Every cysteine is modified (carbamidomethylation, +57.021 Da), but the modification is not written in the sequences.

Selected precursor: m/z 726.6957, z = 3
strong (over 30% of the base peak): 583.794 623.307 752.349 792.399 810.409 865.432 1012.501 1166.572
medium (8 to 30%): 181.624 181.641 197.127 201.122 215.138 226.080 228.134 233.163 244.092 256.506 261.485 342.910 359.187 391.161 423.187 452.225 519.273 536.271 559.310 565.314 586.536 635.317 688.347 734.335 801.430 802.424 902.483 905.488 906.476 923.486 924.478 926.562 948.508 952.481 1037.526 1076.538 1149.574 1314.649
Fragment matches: 197.13 TI-H2O internal, 201.12 IS internal, 215.14 TI internal, 226.08 NE-H2O internal, 228.13 b2, 244.09 NE internal, 391.16 NEF internal, 423.19 y3, 452.23 b4, 519.27 b10++, 536.27 y4, 559.31 y5-CH4SO, 565.31 b5, 583.79 b11++, 623.31 y5, 635.32 b6-NH3, 688.35 y6-CH4SO, 734.34 y6-H2O, 752.35 y6, 792.40 b8-H2O, 801.43 y7-CH4SO, 810.41 b8, 865.43 y7, 905.49 b9-H2O, 923.49 b9, 948.51 y8-CH4SO, 1012.50 y8, 1037.53 b10, 1166.57 b11
First choice: LNSHISGTINEFLESLM(+15.99)EK
Assignment confidence: 99%
Also possible: -
Monoisotopic mass: 2177.0674 Da
Explained intensity: 77%
Backbone bonds with an ion: 12 of 18
From protein: Protein SEY1 (SEY1, Q99287)
Measured neutral mass: 2177.065 Da
Order taken from the database: L1-N2, S3-H4, S6-T8, M17-K19

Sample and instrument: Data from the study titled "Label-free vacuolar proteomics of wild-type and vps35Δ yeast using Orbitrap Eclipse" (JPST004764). Source organism: Saccharomyces cerevisiae. Sample conditions: strain: BY4741; material: isolated vacuoles; genotype: wild type; time: stationary phase. Cleavage enzyme: trypsin. Acquired on Orbitrap Eclipse with HCD.